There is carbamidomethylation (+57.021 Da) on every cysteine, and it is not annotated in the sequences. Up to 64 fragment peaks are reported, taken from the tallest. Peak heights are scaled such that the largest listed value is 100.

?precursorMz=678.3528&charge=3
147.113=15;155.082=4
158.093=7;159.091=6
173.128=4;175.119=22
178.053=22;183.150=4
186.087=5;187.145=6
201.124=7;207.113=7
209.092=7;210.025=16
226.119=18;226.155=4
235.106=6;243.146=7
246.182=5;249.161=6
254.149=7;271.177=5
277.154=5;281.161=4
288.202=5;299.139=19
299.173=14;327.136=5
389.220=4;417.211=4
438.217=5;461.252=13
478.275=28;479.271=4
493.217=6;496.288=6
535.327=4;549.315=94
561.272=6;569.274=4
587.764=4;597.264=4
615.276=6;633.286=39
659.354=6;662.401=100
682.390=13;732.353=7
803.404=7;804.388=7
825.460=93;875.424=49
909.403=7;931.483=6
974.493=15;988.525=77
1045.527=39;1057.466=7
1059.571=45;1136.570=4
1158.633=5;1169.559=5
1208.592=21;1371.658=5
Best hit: NKPGVYTDVAYYLAW(kyn)IR (0.90)
Matched intensity: 78%
Bond coverage: 12 of 16
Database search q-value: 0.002
Protein match: Coagulation factor XII (F12, P00748)
Protein positions: 594-610
Stretches of unproven order: N1-K2, P3-V5, T7-D8
Peak identities:
y1 175.12
y2 288.20
y3 478.28
y4 549.32
y5 662.40
y6 825.46
y7 988.53
y8 1059.57
y9 1158.63
b2 243.15
b5 496.29
b6 659.35
b8 875.42
b8^2+ 438.22
b9 974.49
b10 1045.53
b11 1208.59
b12 1371.66
y1-17 158.09
y2-17 271.18
y3-17 461.25
b2-17 226.12
internal PG 155.08
internal AY-28 207.11
internal KP 226.16
internal AY 235.11
internal YL-28 249.16
internal PGV 254.15
internal YL 277.15
internal YY-28 299.14
internal YY 327.14
internal PGVY 417.21
internal PGVYTD 633.29
W immonium 159.09

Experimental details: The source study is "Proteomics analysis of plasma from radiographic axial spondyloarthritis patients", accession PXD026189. The sample was sourced from Homo sapiens. Sample conditions: material: depleted plasma; treatment: adalimumab; clinical group: axial spondyloarthritis, responder. The peptides result from digestion with trypsin. Data were collected on Q Exactive HF.